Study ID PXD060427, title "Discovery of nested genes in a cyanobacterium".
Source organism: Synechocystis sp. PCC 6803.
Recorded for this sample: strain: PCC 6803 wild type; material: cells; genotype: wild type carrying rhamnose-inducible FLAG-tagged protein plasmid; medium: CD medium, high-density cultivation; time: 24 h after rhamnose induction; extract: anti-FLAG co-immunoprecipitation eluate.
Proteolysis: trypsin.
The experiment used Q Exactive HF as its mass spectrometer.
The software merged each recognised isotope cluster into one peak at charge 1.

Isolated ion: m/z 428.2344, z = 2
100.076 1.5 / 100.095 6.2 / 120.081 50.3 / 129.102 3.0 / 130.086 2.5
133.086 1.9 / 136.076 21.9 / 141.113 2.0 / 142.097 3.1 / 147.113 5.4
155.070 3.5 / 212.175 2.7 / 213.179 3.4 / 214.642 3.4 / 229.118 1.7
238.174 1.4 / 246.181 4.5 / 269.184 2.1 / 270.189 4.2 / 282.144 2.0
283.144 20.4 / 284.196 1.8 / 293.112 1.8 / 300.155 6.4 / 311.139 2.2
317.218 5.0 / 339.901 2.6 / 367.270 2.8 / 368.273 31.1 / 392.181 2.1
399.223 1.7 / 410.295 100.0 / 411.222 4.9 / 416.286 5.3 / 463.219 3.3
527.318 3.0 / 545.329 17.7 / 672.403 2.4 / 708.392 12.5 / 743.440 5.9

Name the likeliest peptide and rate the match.
- FYEVAVK [almost certain]

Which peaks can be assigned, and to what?
imm(F)	120.081
y1-H2O	129.102
y1-NH3	130.086
imm(Y)	136.076
y1	147.113
internal EV	229.118
y2	246.181
internal EVA-H2O	282.144
a2	283.144
internal YE	293.112
internal EVA	300.155
b2	311.139
y3	317.218
internal YEV	392.181
internal EVAV	399.223
y4	416.286
internal YEVA	463.219
y5-H2O	527.318
y5	545.329
y6	708.392